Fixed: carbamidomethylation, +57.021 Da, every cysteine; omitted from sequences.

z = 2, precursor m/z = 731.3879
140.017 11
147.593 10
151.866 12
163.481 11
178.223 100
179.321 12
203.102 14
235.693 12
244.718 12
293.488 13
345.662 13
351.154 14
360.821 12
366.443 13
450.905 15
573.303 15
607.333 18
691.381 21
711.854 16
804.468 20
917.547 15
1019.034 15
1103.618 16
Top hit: TEQADLLQALFGR
Probability: 90%
Intensity explained: 25% | Bonds covered: 4 of 12 | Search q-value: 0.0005 | Protein's organism: Mycolicibacterium smegmatis | Neutral mass: 1460.761 Da
Interpreted peaks: a2 (203.102), y11-H2O 2+ (607.333), y6 (691.381), y7 (804.468), y8 (917.547), y10 (1103.618)

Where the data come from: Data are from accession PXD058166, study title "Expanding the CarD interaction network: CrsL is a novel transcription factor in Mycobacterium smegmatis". The sample was prepared from Mycolicibacterium smegmatis. Sample details: material: cells; genotype: CarD-FLAG; treatment: anhydrotetracycline induction; dose: 1 ng/mL anhydrotetracycline; time: stationary phase (24 h); medium: Middlebrook 7H9 with 0.2% glycerol and 0.05% Tween 80; extract: anti-FLAG immunoprecipitation eluate. Digestion of the proteins employed trypsin. Acquired on Orbitrap Fusion Lumos with HCD.